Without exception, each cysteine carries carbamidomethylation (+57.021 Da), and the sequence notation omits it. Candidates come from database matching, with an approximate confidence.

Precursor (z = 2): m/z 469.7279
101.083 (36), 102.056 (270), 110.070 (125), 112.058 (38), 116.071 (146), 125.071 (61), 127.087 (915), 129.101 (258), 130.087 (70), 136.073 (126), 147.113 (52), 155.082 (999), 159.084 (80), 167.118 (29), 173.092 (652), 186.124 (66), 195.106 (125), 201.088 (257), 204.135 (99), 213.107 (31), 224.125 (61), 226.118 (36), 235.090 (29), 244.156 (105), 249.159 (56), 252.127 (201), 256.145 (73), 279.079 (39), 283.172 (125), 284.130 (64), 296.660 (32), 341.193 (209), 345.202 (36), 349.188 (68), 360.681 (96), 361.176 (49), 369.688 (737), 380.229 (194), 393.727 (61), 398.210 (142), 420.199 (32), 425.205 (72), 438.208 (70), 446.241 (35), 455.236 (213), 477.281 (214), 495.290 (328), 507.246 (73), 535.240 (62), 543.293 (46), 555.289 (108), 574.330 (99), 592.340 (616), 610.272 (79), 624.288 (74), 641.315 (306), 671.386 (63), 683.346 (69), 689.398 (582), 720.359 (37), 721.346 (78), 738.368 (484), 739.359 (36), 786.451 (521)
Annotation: 147.113 (y1), 204.135 (y2), 341.193 (y3), 455.236 (y4), 641.315 (y5), 738.368 (y6), 369.688 (y6^2), 201.088 (b2), 129.101 (y1-H2O), 130.087 (y1-NH3), 186.124 (y2-H2O), 438.208 (y4-NH3), 624.288 (y5-NH3), 721.346 (y6-NH3), 361.176 (y6-NH3^2), 425.205 (y7-H2O^2), 173.092 (a2), 535.240 (int(PWNH)), 102.056 (immonium E), 110.070 (immonium H)
Interpretation: AEPWNHGK, near certain
Modified residues: none; Elemental formula: C42H59N13O12; Calculated monoisotopic mass: 937.4406 Da; Precursor error: +0.7 ppm; Intensity explained: 38%; Bonds covered: 6 of 7; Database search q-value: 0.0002; Source protein: Immunoglobulin heavy constant alpha 1 (IGHA1, P01876); Organism: Homo sapiens; Measured neutral mass: 937.441 Da

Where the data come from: The sample was taken from Homo sapiens. Conditions of this sample: material: saliva. For digestion, trypsin was used. Mass spectrometer: Q Exactive.